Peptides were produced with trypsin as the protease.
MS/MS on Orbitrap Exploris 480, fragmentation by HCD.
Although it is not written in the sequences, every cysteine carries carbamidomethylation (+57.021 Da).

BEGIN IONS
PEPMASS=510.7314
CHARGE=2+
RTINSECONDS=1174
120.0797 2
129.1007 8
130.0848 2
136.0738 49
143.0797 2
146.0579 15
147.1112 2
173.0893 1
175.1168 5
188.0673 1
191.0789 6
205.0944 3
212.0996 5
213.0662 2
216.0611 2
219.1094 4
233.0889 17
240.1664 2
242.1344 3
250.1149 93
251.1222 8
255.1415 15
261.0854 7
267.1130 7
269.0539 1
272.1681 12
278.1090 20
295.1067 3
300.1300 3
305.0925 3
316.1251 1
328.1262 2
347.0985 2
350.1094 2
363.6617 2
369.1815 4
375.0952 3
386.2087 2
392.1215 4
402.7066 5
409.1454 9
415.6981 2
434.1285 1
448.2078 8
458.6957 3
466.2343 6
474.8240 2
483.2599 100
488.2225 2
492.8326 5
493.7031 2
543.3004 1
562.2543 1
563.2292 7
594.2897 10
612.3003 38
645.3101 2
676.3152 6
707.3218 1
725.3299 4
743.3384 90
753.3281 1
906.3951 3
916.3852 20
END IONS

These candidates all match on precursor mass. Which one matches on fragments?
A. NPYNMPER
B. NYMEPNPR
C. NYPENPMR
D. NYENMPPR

(B)

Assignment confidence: secure
Marked peaks: immonium Y = 136.0738, y1 = 175.1168, internal PN = 212.0996, y4^2 = 242.1344, a2 = 250.1149, y2-NH3 = 255.1415, b2-NH3 = 261.0854, internal YM-CO = 267.1130, y2 = 272.1681, b2 = 278.1090, internal YM = 295.1067, y6-NH3^2 = 363.6617, y3-NH3 = 369.1815, y3 = 386.2087, b3-NH3 = 392.1215, b3 = 409.1454, y4-NH3 = 466.2343, y4 = 483.2599, y5-H2O = 594.2897, y5 = 612.3003, y6-H2O = 725.3299, y6 = 743.3384, y7 = 906.3951